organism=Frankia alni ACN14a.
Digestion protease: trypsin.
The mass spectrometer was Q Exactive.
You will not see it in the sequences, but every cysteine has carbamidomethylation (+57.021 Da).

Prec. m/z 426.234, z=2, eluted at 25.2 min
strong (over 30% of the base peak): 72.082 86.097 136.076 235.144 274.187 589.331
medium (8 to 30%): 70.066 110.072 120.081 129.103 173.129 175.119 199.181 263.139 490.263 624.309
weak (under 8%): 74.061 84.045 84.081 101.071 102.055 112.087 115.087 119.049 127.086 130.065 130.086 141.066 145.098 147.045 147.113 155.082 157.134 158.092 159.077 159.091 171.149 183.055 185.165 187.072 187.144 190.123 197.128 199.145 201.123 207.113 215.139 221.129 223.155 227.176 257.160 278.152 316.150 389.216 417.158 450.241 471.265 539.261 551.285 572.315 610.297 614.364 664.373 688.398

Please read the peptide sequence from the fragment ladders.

The precursor's neutral mass is 850.453 Da, given m/z 426.234 and charge 2+.

The y-ion series, read from the C-terminus, with a start of 19.018 (water plus a proton):
y1 175.119: +156.101 = R
y2 274.187: +99.068 = V
y3 389.216: +115.029 = D
y4 490.263: +101.047 = T
y5 589.331: +99.068 = V
y6 688.398: +99.067 = V
Subtract the last y ion from the whole peptide (MH+): 163.06 = Y

Sequence matched: YVVTDVR (theoretical mass 850.455 Da).

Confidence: almost certain, 99%
Explained peaks: 136.076 is imm. Y, 235.144 is a2, 274.187 is y2, 589.331 is y5, 72.082 is imm. V, 175.119 is y1, 263.139 is b2, 490.263 is y4, 173.129 is internal VT-CO, 201.123 is internal VT, 171.149 is internal VV-CO, 74.061 is imm. T, 688.398 is y6, 158.092 is y1-NH3, 389.216 is y3, 257.160 is y2-NH3, 112.087 is imm. R-NH3, 199.145 is internal VV, 316.150 is internal VTD